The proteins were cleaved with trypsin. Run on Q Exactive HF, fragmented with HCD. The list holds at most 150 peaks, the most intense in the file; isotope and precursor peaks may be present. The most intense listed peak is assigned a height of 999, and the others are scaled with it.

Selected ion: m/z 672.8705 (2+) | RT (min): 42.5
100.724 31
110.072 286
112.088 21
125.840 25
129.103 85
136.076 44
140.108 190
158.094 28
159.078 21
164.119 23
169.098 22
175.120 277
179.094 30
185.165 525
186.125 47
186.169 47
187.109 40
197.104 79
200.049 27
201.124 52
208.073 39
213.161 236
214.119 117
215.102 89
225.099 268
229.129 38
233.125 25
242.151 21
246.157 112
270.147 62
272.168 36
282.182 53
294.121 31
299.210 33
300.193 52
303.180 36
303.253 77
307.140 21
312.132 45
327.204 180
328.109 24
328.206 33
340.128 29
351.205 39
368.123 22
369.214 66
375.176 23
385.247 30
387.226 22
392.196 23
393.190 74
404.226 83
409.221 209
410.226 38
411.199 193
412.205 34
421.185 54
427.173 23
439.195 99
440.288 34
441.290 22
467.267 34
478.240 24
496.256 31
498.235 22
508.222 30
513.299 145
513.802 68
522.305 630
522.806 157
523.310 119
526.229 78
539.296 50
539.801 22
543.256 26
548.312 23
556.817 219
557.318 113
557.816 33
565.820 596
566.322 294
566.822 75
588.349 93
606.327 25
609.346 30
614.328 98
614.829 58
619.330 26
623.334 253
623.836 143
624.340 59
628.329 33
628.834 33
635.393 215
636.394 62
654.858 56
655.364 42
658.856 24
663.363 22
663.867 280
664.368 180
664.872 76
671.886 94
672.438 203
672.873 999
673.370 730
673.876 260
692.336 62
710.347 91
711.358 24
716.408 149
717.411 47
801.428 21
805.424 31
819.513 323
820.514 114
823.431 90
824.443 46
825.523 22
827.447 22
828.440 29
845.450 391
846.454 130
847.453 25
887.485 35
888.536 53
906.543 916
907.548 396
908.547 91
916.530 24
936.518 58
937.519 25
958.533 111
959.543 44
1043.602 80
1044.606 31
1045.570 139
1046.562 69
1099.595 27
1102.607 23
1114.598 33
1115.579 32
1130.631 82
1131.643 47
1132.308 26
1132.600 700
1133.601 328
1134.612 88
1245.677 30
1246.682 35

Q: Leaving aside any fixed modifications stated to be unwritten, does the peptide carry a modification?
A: The answer is yes: propionylation on K6.

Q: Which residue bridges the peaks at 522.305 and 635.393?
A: Gap 113.088: leucine or isoleucine (L/I), residue mass 113.084.

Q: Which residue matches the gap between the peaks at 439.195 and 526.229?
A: Taking the difference yields 87.034, in agreement with serine (S), residue mass 87.032.

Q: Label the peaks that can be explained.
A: 175.12 y1; 246.16 y2; 409.22 y3; 522.31 y4; 635.39 y5; 819.51 y6; 906.54 y7; 1043.60 y8; 1130.63 y9; 565.82 y9(2+); 623.33 y10(2+); 215.10 b2; 439.20 b4; 526.23 b5; 710.35 b6; 823.43 b7; 936.52 b8; 158.09 y1-NH3; 229.13 y2-NH3; 392.20 y3-NH3; 888.54 y7-H2O; 513.30 y8-H2O(2+); 556.82 y9-H2O(2+); 614.33 y10-H2O(2+); 421.19 b4-H2O; 508.22 b5-H2O; 692.34 b6-H2O; 805.42 b7-H2O; 187.11 a2; 411.20 a4; 498.24 a5; 663.87 prec-H2O(2+); 672.87 prec(2+); 197.10 int SH-CO; 225.10 int SH; 294.12 int SHS-H2O; 312.13 int SHS; 340.13 int DSH; 385.25 int SK[+56.0262]I; 496.26 int SHSK[+56.0262]; 110.07 imm. H; 112.09 imm. R-NH3; 136.08 imm. Y; 410.23 y3+i; 412.21 a4+i; 513.80 y8-H2O(2+)+i; 523.31 y4+i; 557.32 y9-H2O(2+)+i; 557.82 y9-H2O(2+)+2i; 566.32 y9(2+)+i; 566.82 y9(2+)+2i; 614.83 y10-H2O(2+)+i; 623.84 y10(2+)+i; 624.34 y10(2+)+2i; 636.39 y5+i; 664.37 prec-H2O(2+)+i; 664.87 prec-H2O(2+)+2i; 673.37 prec(2+)+i; 673.88 prec(2+)+2i; 820.51 y6+i; 907.55 y7+i; 908.55 y7+2i; 937.52 b8+i; 1044.61 y8+i; 1131.64 y9+i

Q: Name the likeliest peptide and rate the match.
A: VDSHSK[+56.0262]ILYAR
Est. probability: 90%

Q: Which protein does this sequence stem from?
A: COP9 signalosome complex subunit 1 (GPS1, Q13098), residues 417 to 427.